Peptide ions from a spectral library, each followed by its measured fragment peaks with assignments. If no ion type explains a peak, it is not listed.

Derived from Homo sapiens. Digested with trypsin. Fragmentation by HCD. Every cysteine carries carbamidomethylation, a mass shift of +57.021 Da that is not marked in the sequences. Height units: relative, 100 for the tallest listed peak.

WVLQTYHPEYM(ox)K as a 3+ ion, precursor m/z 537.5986
110.073 26 imm(H)
129.104 24 y1-H2O
136.077 13 imm(Y)
147.115 12 y1
159.094 70 imm(W)
258.163 100 a2
286.159 24 b2
294.151 11 y2
343.201 11 int. LQT
393.216 9 y3-CH4SO
402.182 9 y6-NH3++
457.216 12 y3
619.316 36 y5-CH4SO
663.319 12 y10++
663.822 12 y10++ iso1
683.316 59 y5
756.374 8 y6-CH4SO
802.366 9 y6-H2O
820.374 14 y6
983.438 9 y7
1020.487 19 y8-CH4SO
1084.484 23 y8
Match probability: 0.99

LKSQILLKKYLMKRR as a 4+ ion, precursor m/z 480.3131
175.120 15 y1
216.099 36 int. SQ
242.188 11 b2
329.184 11 int. SQI
433.757 7 y6++
452.040 9 y14++++
452.292 12 y14++++ iso1
475.810 11 prec-H2O++++
476.060 17 prec-NH3++++
476.309 14 prec-NH3++++ iso1
487.990 9 y11+++
497.805 23 y7++
559.687 100 y13+++
561.854 27 y8++
570.369 7 b5
602.386 45 y14+++
618.396 39 y9++
674.938 49 y10++
731.480 50 y11++
795.511 7 y12++
839.027 17 y13++
Match probability: 0.99

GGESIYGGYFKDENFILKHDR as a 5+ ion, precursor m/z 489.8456
175.119 28 y1
244.093 11 b3
278.114 12 int. YGG
313.114 21 b4-H2O
331.125 17 b4
426.200 20 b5-H2O
427.205 35 y3
521.276 24 y12+++
555.300 38 y4
594.639 18 y14+++
613.644 100 y15+++
643.829 25 y10++
667.999 34 y16+++
707.876 24 y11++
Match probability: 0.99